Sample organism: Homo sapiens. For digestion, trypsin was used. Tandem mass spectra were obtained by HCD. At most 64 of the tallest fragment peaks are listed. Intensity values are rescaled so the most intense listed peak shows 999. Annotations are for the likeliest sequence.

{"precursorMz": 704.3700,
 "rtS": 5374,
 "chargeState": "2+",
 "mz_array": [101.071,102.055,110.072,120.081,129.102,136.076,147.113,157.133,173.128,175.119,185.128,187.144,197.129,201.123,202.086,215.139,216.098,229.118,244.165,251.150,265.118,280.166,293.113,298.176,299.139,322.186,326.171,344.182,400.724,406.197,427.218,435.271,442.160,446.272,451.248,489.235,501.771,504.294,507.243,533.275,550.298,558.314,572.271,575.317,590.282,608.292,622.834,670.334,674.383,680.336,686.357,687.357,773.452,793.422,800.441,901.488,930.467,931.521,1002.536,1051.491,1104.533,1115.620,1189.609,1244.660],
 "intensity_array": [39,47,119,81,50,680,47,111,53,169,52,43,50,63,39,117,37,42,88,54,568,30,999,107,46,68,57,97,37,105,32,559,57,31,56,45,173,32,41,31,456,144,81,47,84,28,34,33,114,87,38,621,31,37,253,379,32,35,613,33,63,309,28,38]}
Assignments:
175.119  y1 +R
322.186  y2 +F
435.271  y3 +L
550.298  y4 +N(+0.98)
687.357  y5 +H
344.182  y5^2
800.441  y6 +I
400.724  y6^2
901.488  y7 +T
451.248  y7^2
1002.536  y8 +T
501.771  y8^2
1115.620  y9 +I
558.314  y9^2
1244.660  y10 +E
622.834  y10^2
293.113  b2 +YE
406.197  b3 +I
507.243  b4 +T
608.292  b5 +T
533.275  y4-NH3
670.334  y5-NH3
489.235  b4-H2O
590.282  b5-H2O
265.118  a2
187.144  int(IT-CO)
197.129  int(IT-H2O)
201.123  int(N(+0.98)L-CO)
215.139  int(IT)
229.118  int(N(+0.98)L)
251.150  int(IH)
102.055  immonium E
110.072  immonium H
120.081  immonium F
136.076  immonium Y
What it could be:
* YEITTIHN(+0.98)LFR [0.90]
Mods: deamidation on N8
Calculated monoisotopic mass: 1406.7194 Da
Precursor error: +4.3 ppm
Explained intensity: 83%
Protein: Heparin cofactor 2 (SERPIND1, P05546)
Precursor neutral mass: 1406.725 Da